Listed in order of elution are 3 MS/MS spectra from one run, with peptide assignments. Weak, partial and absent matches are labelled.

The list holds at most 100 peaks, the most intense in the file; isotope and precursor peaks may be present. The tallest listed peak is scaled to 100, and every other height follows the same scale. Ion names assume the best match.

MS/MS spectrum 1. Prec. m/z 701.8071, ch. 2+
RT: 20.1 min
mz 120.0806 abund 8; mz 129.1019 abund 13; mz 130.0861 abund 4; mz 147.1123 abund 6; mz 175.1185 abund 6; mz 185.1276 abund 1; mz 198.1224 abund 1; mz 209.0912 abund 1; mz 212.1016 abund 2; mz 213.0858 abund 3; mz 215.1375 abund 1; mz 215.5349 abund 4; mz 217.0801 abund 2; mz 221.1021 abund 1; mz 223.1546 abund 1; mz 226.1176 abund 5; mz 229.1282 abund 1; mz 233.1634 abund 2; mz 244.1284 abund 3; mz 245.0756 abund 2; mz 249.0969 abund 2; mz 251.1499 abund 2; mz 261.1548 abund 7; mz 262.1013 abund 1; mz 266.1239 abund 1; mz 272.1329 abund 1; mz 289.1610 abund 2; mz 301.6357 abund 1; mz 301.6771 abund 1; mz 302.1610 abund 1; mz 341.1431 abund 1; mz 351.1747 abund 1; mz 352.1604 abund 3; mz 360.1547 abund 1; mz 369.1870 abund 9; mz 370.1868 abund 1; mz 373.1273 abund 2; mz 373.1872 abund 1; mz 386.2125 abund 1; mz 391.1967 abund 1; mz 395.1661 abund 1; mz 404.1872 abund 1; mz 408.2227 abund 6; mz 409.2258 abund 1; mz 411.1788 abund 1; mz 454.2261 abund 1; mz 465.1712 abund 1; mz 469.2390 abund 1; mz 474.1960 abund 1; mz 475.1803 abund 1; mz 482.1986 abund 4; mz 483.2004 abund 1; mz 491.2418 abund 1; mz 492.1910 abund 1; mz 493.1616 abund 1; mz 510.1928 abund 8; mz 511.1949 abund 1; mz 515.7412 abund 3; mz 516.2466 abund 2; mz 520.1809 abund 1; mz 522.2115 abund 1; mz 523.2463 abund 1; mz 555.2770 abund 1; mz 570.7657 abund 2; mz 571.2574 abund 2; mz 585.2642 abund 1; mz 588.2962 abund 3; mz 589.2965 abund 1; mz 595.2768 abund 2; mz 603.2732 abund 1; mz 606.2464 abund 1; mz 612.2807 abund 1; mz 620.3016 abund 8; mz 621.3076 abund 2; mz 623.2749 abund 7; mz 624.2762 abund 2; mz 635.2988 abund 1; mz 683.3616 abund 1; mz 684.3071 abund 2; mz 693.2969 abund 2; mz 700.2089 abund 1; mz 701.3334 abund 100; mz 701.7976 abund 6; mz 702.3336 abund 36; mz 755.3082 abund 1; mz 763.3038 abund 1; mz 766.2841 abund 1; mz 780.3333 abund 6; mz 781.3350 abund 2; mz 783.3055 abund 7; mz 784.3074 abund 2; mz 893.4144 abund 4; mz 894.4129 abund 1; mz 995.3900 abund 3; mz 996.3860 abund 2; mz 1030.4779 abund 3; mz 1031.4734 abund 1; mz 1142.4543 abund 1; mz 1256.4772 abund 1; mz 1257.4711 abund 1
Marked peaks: y1 +K 147.1123, y2 +N 261.1548, y3 +F 408.2227, y4 +D 523.2463, y5 +P 620.3016, y6 +C(+57.02) 780.3333, y7 +L 893.4144, y8 +H 1030.4779, y8^2 515.7412, b2 +DE 245.0756, b4 +QH 510.1928, b5 +L 623.2749, b6 +C(+57.02) 783.3055, b8 +PD 995.3900, b9 +F 1142.4543, y1-H2O 129.1019, y1-NH3 130.0861, y2-NH3 244.1284, y3-NH3 391.1967, y5-NH3 603.2732, y6-NH3 763.3038, y9-H2O^2 570.7657, y9-NH3^2 571.2574, b4-NH3 493.1616, b5-NH3 606.2464, b6-NH3 766.2841, a2 217.0801, a4 482.1986, a5 595.2768, a6 755.3082, precursor-NH3^2 693.2969, int. PD 213.0858, int. HL-CO 223.1546, int. HL 251.1499, int. QH 266.1239, int. PDF 360.1547, int. EQH 395.1661, int. HLC(+57.02) 411.1788, int. PDFN 474.1960, int. C(+57.02)PDF 520.1809, immonium F 120.0806, y3 iso1 409.2258, a4 iso1 483.2004, b4 iso1 511.1949, y8^2 iso1 516.2466, y5 iso1 621.3076, b5 iso1 624.2762, y6 iso1 781.3350, b6 iso1 784.3074, y7 iso1 894.4129, b8 iso1 996.3860, y8 iso1 1031.4734
First choice: DEQHLC(+57.02)PDFNK
Reliability: 0.99
Precursor mass error: +0.9 ppm; Cleavages seen: 9 of 10; Specificity: one end was not made by the enzyme

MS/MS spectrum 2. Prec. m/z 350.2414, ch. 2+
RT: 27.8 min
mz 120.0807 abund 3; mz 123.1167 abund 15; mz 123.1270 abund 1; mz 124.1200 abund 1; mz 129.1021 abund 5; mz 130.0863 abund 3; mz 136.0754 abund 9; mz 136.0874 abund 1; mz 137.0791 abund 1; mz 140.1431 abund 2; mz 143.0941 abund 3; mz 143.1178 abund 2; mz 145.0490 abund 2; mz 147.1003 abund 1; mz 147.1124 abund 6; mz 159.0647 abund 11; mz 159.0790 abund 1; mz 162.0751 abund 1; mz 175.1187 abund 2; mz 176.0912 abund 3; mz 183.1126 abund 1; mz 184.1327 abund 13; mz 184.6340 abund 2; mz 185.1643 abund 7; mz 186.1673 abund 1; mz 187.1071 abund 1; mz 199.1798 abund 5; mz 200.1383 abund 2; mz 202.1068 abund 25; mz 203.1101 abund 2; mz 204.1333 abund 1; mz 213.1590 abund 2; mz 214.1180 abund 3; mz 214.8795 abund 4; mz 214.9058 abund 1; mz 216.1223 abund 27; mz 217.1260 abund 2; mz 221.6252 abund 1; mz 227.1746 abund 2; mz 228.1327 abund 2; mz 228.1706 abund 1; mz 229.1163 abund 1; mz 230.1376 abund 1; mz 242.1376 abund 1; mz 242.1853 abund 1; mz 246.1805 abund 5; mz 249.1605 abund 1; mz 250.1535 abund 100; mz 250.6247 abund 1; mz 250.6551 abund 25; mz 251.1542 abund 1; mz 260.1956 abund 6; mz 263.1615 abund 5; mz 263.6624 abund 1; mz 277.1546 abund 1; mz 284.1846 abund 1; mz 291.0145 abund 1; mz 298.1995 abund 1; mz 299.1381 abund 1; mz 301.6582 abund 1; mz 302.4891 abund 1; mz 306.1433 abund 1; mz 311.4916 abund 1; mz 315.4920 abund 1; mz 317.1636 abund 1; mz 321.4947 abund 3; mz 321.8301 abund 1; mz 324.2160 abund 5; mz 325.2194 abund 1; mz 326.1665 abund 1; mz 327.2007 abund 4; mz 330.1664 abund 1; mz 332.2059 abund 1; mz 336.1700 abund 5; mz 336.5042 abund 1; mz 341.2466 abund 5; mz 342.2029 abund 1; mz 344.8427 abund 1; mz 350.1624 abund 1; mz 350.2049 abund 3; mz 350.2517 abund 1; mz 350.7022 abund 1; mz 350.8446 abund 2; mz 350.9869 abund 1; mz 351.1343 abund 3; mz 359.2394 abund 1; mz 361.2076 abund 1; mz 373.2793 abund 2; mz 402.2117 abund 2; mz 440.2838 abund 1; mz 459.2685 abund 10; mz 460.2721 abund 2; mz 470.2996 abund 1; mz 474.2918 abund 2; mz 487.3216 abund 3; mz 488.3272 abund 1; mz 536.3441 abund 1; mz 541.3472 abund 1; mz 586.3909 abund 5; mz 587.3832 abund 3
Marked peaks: y1 +K 147.1124, y2 +L 260.1956, y3 +L 373.2793, b3 +GGL 228.1327, b4 +V 327.2007, b5 +L 440.2838, y1-H2O 129.1021, y1-NH3 130.0863, y2-H2O 242.1853, a3 200.1383
First choice: GGLVLLK
Reliability: 0.45
Other contenders: LVGGLIK, 0.15
More than one peptide fits the precursor and some of the fragments.

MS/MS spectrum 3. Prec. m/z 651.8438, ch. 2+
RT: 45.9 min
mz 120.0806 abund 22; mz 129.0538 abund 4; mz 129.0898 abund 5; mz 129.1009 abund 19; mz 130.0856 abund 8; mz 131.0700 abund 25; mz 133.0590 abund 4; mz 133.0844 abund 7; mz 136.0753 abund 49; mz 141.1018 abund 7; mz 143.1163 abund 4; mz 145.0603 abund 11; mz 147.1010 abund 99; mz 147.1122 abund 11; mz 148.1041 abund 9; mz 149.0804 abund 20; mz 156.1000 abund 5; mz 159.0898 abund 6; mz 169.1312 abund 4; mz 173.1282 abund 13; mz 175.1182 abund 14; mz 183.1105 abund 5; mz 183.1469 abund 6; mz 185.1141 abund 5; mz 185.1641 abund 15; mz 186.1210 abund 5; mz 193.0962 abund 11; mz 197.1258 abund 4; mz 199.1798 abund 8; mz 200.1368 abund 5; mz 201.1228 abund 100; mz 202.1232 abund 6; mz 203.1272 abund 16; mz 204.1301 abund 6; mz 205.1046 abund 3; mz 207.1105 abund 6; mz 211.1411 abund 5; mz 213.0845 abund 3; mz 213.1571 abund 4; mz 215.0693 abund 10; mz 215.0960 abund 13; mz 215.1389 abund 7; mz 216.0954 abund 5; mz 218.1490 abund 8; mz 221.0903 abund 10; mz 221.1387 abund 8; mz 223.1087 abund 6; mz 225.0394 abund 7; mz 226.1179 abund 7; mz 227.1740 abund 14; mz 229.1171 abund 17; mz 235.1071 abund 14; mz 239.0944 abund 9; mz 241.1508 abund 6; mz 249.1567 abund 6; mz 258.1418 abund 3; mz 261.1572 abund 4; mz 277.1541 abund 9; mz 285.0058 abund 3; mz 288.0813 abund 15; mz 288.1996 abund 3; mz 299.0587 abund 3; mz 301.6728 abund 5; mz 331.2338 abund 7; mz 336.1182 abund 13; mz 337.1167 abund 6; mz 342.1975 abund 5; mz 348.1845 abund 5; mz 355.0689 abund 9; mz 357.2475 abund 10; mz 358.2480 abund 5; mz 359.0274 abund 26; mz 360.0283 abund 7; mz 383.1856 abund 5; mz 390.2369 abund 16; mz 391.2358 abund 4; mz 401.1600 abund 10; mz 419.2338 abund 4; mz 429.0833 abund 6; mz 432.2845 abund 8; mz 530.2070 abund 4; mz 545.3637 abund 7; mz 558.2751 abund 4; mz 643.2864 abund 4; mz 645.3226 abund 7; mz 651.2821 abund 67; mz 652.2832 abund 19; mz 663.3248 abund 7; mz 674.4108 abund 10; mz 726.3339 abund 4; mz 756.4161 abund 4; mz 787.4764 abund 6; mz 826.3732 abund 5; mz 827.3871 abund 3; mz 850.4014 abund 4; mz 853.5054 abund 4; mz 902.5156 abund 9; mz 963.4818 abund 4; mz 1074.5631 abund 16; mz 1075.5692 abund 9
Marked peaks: y1 +K 147.1122, y2 +A 218.1490, y3 +L 331.2338, y4 +T 432.2845, y5 +L 545.3637, y6 +E 674.4108, y8 +DL 902.5156, y9 +D(+57.02) 1074.5631, b2 +DI 229.1171, y1-H2O 129.1009, y1-NH3 130.0856, y2-H2O 200.1368, a2 201.1228, int. D(+57.02)DLE 530.2070, y9 iso1 1075.5692
First choice: DID(+57.02)DLELTLAK
Reliability: 0.75

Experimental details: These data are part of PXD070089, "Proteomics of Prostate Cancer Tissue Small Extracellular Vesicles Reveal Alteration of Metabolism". The sample originates from Mus musculus. The study compares the proteome of small extracellular vesicles isolated from orthotopic prostate tumours in nude mice with those from normal prostate tissue, to find metabolic changes linked to prostate cancer. Tumours came from implanted luciferase-labelled prostate cancer cells, and tissues were harvested after four weeks. Sample conditions: material: prostate tissue small extracellular vesicles; extract: ultracentrifugation with iodixanol density cushion. Proteolysis was carried out with trypsin. These are HCD spectra acquired on Q Exactive HF.